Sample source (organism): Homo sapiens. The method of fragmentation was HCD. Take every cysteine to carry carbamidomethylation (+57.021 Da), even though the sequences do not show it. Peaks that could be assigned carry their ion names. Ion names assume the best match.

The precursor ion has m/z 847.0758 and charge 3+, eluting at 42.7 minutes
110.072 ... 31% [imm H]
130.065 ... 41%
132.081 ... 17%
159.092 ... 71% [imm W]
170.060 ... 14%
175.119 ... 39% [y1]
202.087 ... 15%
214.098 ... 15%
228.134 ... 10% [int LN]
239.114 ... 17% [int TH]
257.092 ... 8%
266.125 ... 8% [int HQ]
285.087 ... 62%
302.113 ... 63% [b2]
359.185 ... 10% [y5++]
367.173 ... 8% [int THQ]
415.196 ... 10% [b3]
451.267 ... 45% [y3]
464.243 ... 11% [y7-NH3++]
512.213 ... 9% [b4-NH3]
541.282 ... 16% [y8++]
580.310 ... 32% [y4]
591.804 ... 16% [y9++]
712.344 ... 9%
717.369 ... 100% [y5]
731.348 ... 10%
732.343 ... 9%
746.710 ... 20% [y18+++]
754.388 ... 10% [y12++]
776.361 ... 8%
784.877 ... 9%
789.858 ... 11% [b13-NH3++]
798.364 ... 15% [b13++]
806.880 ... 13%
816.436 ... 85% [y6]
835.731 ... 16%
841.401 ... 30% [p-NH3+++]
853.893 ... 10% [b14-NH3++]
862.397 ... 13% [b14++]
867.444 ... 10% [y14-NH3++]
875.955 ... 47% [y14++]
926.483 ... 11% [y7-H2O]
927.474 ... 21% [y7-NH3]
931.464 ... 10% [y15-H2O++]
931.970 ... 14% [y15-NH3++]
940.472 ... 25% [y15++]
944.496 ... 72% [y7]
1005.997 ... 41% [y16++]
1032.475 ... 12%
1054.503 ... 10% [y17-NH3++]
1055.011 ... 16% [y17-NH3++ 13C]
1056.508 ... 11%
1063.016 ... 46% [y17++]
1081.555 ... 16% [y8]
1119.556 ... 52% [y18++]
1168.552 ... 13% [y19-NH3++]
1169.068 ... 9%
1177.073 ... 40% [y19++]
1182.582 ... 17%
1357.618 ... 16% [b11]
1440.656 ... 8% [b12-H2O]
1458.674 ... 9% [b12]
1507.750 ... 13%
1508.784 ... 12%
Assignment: WDLNMESRPVETHQVHEYLR
Certainty: firm
Alternatives: nothing close
Molecular formula: C111H167N33O34S
Calculated mass: 2538.2074 Da
Share of listed intensity explained: 78%
Source protein: Serine/threonine-protein phosphatase 2A 55 kDa regulatory subunit B delta isoform (PPP2R2D, Q66LE6)
Species: Homo sapiens